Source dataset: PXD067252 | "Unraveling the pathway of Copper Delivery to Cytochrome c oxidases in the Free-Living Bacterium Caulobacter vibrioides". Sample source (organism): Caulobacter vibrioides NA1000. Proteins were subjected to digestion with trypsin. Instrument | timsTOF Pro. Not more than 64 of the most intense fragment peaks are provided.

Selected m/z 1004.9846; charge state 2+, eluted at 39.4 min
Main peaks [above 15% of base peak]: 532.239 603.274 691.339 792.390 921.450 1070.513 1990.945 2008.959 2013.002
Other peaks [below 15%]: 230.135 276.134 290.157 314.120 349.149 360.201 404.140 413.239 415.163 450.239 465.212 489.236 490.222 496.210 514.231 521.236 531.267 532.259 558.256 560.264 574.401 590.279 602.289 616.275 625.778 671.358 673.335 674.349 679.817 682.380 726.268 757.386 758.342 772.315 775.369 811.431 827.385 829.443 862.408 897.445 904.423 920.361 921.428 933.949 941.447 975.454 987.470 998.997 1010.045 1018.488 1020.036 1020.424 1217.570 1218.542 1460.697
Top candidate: QVSSFAATFPTDGPLEADR [probable]
Modified residues: none
Formula: C88H133N23O31
Calculated monoisotopic mass: 2007.9538 Da
Mass error: +0.4 ppm
Matched intensity: 51%
Bond coverage: 6 of 18
From protein: Probable peptidoglycan D,D-transpeptidase FtsI (ftsI, B8H0A0)
Position in protein: 506-524
Organism: Caulobacter vibrioides
Stretches of unproven order: Q1-F5, P10-D12, G13-L15, E16-R19
What each peak is: y4+ (490.222), b5-NH3+ (532.239), b6-H2O+ (602.289), b6-NH3+ (603.274), b7-H2O+ (673.335), b7+ (691.339), y7+ (757.386), b8-NH3+ (775.369), b8+ (792.390), b9-H2O+ (921.450), b10-H2O+ (1018.488), y10+ (1070.513), y11+ (1217.570), y14+ (1460.697), prec+ (2008.959)